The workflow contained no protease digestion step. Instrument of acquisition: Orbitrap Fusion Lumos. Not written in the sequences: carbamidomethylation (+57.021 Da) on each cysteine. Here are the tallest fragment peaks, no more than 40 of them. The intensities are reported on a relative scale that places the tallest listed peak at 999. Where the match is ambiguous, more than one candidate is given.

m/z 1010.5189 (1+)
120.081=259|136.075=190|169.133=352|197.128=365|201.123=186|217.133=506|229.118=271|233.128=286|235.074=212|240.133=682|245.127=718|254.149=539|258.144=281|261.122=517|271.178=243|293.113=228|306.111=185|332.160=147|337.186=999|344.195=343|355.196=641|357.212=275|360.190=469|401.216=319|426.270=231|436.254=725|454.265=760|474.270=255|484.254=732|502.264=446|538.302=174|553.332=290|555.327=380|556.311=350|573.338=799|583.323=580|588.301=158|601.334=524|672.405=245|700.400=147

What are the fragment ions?
imm. F: 120.08
imm. Y: 136.08
a(2): 217.13
VGT-H2O internal: 240.13
b(2): 245.13
PVG internal: 254.15
VGT internal: 258.14
y(2)-H2O: 293.11
b(3): 344.20
PVGT internal: 355.20
VGTV internal: 357.21
b(4): 401.22
PVGTV internal: 454.27
a(5): 474.27
b(5)-H2O: 484.25
b(5): 502.26
PVGTVV internal: 553.33
a(6): 573.34
b(6)-H2O: 583.32
b(6): 601.33
a(7): 672.41
b(7): 700.40

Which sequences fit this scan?
FPVGTVVEY 99%